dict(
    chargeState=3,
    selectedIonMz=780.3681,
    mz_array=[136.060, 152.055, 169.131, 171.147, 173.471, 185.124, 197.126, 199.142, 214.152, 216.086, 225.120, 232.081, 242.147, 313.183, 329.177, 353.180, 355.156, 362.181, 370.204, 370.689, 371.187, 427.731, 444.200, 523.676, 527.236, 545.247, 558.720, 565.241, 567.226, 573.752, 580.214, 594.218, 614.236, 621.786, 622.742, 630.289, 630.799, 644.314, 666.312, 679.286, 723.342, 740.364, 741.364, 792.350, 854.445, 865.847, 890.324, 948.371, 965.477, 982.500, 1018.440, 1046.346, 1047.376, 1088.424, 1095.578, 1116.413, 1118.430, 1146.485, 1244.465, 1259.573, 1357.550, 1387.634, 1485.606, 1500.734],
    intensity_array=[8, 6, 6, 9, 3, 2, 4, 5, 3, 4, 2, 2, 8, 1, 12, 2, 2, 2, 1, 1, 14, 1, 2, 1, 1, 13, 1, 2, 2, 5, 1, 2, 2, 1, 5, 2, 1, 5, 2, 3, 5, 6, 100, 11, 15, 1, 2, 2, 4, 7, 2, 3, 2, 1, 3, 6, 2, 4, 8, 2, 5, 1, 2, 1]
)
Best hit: VVNTDHGS(ph)PEQLQIPVTDSGR(+10)
Confidence in the match: 99%
PTMs: phosphorylation on S8 and a heavy SILAC label on R21; Calculated mass: 2338.0830 Da; Error: -0.2 ppm; Share of listed intensity explained: 84%; Cleavages seen: 16 of 20; Protein match: Splicing regulator SDE2 (SDE2, Q6IQ49); Protein positions: 271-291; Order not shown by the fragments: T4-H6, P9-E10
Ion assignments: [(169.131, "int. PV-28"), (171.147, "a2"), (185.124, "y1"), (197.126, "int. PV"), (199.142, "b2"), (225.120, "y2-17"), (242.147, "y2"), (313.183, "b3"), (329.177, "y3"), (355.156, "int. PEQ"), (370.204, "int. QLQ"), (371.187, "y7^2+"), (427.731, "y8^2+"), (444.200, "y4"), (527.236, "y5-18"), (545.247, "y5"), (558.720, "b10^2+"), (573.752, "b11-98^2+"), (614.236, "b11-17^2+"), (622.742, "b11^2+"), (630.289, "b12-98^2+"), (630.799, "b12-98^2+ iso1"), (644.314, "y6"), (666.312, "b6"), (679.286, "b12^2+"), (723.342, "b7"), (741.364, "y7"), (792.350, "b8-98"), (854.445, "y8"), (890.324, "b8"), (965.477, "y9-17"), (982.500, "y9"), (1018.440, "b10-98"), (1088.424, "a10"), (1095.578, "y10"), (1116.413, "b10"), (1146.485, "b11-98"), (1244.465, "b11"), (1259.573, "b12-98"), (1357.550, "b12"), (1387.634, "b13-98"), (1485.606, "b13"), (1500.734, "b14-98")]

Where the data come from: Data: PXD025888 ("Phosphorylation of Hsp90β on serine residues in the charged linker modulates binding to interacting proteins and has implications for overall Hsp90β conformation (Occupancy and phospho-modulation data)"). Material from Homo sapiens was analysed. Tandem mass spectra were obtained on Orbitrap Fusion.